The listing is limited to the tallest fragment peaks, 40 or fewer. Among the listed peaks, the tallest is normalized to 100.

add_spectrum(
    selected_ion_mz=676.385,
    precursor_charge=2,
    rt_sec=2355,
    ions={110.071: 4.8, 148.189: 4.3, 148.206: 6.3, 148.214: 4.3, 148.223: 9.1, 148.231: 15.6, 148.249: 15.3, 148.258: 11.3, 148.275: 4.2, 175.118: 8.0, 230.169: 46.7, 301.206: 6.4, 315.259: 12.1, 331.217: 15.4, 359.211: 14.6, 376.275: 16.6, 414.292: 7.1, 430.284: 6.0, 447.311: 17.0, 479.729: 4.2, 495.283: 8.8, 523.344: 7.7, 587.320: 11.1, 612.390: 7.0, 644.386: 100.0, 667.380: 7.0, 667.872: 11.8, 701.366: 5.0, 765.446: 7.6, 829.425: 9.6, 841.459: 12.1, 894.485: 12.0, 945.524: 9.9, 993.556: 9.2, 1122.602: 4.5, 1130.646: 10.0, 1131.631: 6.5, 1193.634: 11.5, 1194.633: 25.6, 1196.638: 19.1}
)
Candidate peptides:
* [+229.1629]-EVENQFK[+229.1629] (0.99)
Modifications: a TMT 6/10/11-plex tag on the N-terminus and a TMT 6/10/11-plex tag on K7
Calculated monoisotopic mass: 1350.7549 Da
Explained intensity: 34%
Cleavages seen: 6 of 6
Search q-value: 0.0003
Species: Felis catus
Residues the ladder does not order: none
Annotated peaks:
230.169	tag ion
331.217	a1
359.211	b1
376.275	y1
430.284	a2
523.344	y2
587.320	b3
667.380	precursor-H2O++
667.872	precursor-NH3++
701.366	b4
765.446	y4
829.425	b5
894.485	y5
993.556	y6

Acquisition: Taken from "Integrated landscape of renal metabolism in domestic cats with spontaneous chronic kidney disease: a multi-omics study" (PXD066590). Sample organism: Felis catus. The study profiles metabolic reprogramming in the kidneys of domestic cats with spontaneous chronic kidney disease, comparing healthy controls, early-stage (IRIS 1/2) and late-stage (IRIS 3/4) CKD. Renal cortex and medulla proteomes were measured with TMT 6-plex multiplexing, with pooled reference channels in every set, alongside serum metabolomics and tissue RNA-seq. The sample was digested using trypsin. The mass spectrometer used for acquisition was Orbitrap Fusion Lumos.